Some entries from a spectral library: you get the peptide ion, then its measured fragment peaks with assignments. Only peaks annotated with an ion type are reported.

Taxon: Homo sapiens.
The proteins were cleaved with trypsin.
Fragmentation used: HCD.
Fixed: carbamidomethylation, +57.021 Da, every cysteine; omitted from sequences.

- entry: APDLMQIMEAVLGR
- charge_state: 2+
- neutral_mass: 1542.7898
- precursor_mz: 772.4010
        MZ  Rel. Int.        Ion
   141.102       24.3       a(2)
   158.092        6.9   y(1)-NH3
   169.097       15.1       b(2)
   175.119       22.0       y(1)
   185.092       11.4  int PD-CO
   201.123        9.0  int DL-CO
   213.086       90.4     int PD
   217.136        3.8  int LM-CO
   229.118        6.0     int DL
   232.140       20.9       y(2)
   242.149        3.7     int QI
   245.131        3.6     int LM
   260.106        9.5     int MQ
   266.112        9.3   b(3)-H2O
   284.123       97.9       b(3)
   326.170       54.7    int PDL
   328.197        7.9   y(3)-NH3
   332.127        8.5    int MEA
   345.223       21.0       y(3)
   369.212       38.1       a(4)
   373.189       10.0    int LMQ
   379.197       18.6   b(4)-H2O
   397.207       42.9       b(4)
   444.291       10.5       y(4)
   457.211       15.8   int PDLM
   500.252        9.5       a(5)
   515.330       40.4       y(5)
   528.246       13.3       b(5)
   585.266       13.7  int PDLMQ
   644.370       28.5       y(6)
   656.301       12.9       b(6)
   698.353        6.3 int PDLMQI
   775.411      100.0       y(7)
   888.498       86.9       y(8)
   998.541        8.8   y(9)-H2O
   999.530       24.4   y(9)-NH3
  1016.555       94.1       y(9)
  1147.595       83.7      y(10)
  1260.682       18.3      y(11)
  1375.703       25.6      y(12)
//
Probability correct: 99%

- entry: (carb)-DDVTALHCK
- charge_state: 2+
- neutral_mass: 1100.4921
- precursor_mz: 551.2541
        MZ  Rel. Int.        Ion
   129.103       13.0   y(1)-H2O
   130.087        5.3   y(1)-NH3
   131.046       22.5       a(1)
   133.044        5.0 immonium C(cam)
   147.113       15.6       y(1)
   159.041       52.9       b(1)
   173.093        4.6     int TA
   201.124        8.9     int VT
   223.156        4.6  int LH-CO
   251.151        9.2     int LH
   256.058        5.0   b(2)-H2O
   274.068       59.6       b(2)
   289.134        5.3   y(2)-H2O
   290.118        5.1   y(2)-NH3
   298.098       24.7     int HC
   298.140        5.7 int DVT-H2O
   307.144       66.8       y(2)
   314.666        5.3    y(5)^2+
   316.152        5.3    int DVT
   322.188       16.6    int ALH
   345.141       12.5       a(3)
   365.190        9.8    y(6)^2+
   373.137       12.2       b(3)
   411.182        7.1    int LHC
   423.236       26.6   int TALH
   444.203       74.6       y(3)
   456.174       16.4   b(4)-H2O
   474.184       11.1       b(4)
   527.211        8.9   b(5)-H2O
   557.288       29.8       y(4)
   628.325       43.8       y(5)
   711.361        7.0   y(6)-H2O
   729.373      100.0       y(6)
   828.442       12.4       y(7)
   943.471       11.1       y(8)
//
Probability correct: 99%

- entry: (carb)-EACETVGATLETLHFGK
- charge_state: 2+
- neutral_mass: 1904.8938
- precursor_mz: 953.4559
        MZ  Rel. Int.        Ion
   133.043       22.8 immonium C(cam)
   145.061        7.9       a(1)
   147.113        5.3       y(1)
   173.056       35.6       b(1)
   204.080        7.2  int AC-CO
   204.134        9.4       y(2)
   232.075       26.7     int AC
   244.093       30.4       b(2)
   257.140        6.2  int HF-CO
   262.086        5.8  int CE-CO
   285.134       18.7     int HF
   290.080       23.2     int CE
   343.108       12.0 int ACE-H2O
   351.202       21.8       y(3)
   352.198        5.8    int TLH
   361.118       25.2    int ACE
   373.117       44.6 int CET-H2O
   391.128       21.4    int CET
   404.123       28.7       b(3)
   462.165       21.1   int ACET
   470.251        5.1   y(4)-H2O
   481.238        8.2   int ETLH
   488.261       66.3       y(4)
   533.167       12.0       b(4)
   601.346       13.1       y(5)
   616.203       31.1   b(5)-H2O
   634.214       13.6       b(5)
   702.393       19.7       y(6)
   715.273       15.9   b(6)-H2O
   813.427        5.9   y(7)-H2O
   831.436       17.6       y(7)
   944.518       10.5       y(8)
  1045.569       29.3       y(9)
  1116.603       20.6      y(10)
  1155.614       10.2  y(11)-H2O
  1173.627      100.0      y(11)
  1272.696       30.4      y(12)
  1373.744       28.4      y(13)
  1484.776        7.0  y(14)-H2O
  1502.786       15.8      y(14)
//
Probability correct: 99%